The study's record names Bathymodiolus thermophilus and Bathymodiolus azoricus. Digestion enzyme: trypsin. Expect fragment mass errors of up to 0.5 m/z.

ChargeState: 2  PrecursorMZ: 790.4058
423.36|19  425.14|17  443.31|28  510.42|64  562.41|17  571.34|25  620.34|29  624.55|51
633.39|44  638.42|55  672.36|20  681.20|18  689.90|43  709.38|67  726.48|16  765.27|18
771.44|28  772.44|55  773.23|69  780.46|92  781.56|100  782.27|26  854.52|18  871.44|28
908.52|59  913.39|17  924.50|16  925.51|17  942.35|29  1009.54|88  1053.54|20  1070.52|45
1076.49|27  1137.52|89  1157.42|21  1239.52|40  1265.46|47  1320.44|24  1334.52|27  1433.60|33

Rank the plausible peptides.
* SNIQQTQAAQSYLK | 0.99

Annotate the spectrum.
423.36,y(3)
425.14,b(4)-H2O
443.31,b(4)
510.42,y(4)
571.34,b(5)
620.34,y(5)-H2O
633.39,y(11)^2+
638.42,y(5)
672.36,b(6)
689.90,y(12)^2+
709.38,y(6)
780.46,y(7)
781.56,precursor-H2O^2+
854.52,b(8)-NH3
871.44,b(8)
908.52,y(8)
924.50,b(9)-H2O
925.51,b(9)-NH3
942.35,b(9)
1009.54,y(9)
1053.54,b(10)-NH3
1070.52,b(10)
1137.52,y(10)
1157.42,b(11)
1265.46,y(11)
1320.44,b(12)
1433.60,b(13)

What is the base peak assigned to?
Identity of m/z 781.56: precursor-H2O^2+ - the whole peptide after loss of water.

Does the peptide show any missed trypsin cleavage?
No missed sites.

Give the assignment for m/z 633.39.
mz=633.39; ion=y(11)^2+; description=the last 11 residues (QQTQAAQSYLK), charge 2+